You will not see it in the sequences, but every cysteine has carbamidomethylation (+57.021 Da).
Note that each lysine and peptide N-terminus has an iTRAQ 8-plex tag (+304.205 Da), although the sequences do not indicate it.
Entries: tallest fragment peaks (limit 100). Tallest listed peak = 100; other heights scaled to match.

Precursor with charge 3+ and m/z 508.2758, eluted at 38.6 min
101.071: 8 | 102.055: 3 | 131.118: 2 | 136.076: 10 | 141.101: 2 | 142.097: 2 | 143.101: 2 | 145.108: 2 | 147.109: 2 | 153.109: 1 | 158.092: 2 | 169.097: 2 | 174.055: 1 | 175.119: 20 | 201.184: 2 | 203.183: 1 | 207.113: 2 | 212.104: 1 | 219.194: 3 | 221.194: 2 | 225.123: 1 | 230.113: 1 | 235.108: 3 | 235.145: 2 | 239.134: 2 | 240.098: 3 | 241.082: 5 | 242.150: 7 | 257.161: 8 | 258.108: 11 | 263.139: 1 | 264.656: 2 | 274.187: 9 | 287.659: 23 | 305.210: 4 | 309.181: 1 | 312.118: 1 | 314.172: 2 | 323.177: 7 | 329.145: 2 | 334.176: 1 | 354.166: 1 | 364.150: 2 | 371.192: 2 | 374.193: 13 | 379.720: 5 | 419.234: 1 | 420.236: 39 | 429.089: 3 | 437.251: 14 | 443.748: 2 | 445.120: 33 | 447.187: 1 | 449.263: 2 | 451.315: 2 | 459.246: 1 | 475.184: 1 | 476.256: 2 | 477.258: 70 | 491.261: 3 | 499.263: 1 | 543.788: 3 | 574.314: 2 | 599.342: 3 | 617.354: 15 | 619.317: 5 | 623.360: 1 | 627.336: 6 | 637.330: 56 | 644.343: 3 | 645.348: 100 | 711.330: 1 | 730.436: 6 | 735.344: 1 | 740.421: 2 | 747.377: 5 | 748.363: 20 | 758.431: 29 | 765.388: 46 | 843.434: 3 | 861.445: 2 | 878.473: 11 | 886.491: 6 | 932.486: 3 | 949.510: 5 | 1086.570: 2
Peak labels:
175.119 y1+ +R
274.187 y2+ +V
437.251 y3+ +Y
637.330 y5+ +EA
765.388 y6+ +Q
878.473 y7+ +L
949.510 y8+ +A
420.236 b1+ +N(+0.98)
477.258 b2+ +G
574.314 b3+ +P
645.348 b4+ +A
758.431 b5+ +L
886.491 b6+ +Q
1086.570 b8+ +EA
158.092 y1-NH3+
257.161 y2-NH3+
419.234 y3-H2O+
491.261 y4-NH3+
619.317 y5-H2O+
747.377 y6-H2O+
748.363 y6-NH3+
374.193 y6-H2O++
861.445 y7-NH3+
932.486 y8-NH3+
459.246 b2-H2O+
627.336 b4-H2O+
740.421 b5-H2O+
449.263 a2+
617.354 a4+
730.436 a5+
141.101 PA-CO internal
169.097 PA internal
207.113 AY-CO internal
230.113 QE-CO internal
235.108 AY internal
235.145 YV-CO internal
240.098 QE-H2O internal
242.150 LQ internal
258.108 QE internal
263.139 YV internal
329.145 QEA internal
334.176 AYV internal
364.150 EAY internal
371.192 LQE internal
101.071 imm(Q)
102.055 imm(E)
136.076 imm(Y)
305.210 whole tag
Top candidate: N(+0.98)GPALQEAYVR
Match confidence: 0.99
Molecular formula: C60[13C]7H107N18[15N]O21
Precursor error: -2.5 ppm
Intensity explained: 81%
Cleavages seen: 9 of 10
Source protein: Drebrin-like protein (Dbnl, Q9JHL4)
Protein positions: 8-18
Order not shown by the fragments: E7-A8

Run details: Sample species: Rattus rattus. Sample details: material: INS-1E insulinoma cells; strain: INS-1E. Proteins were proteolysed with trypsin. Measured on LTQ Orbitrap Velos (HCD).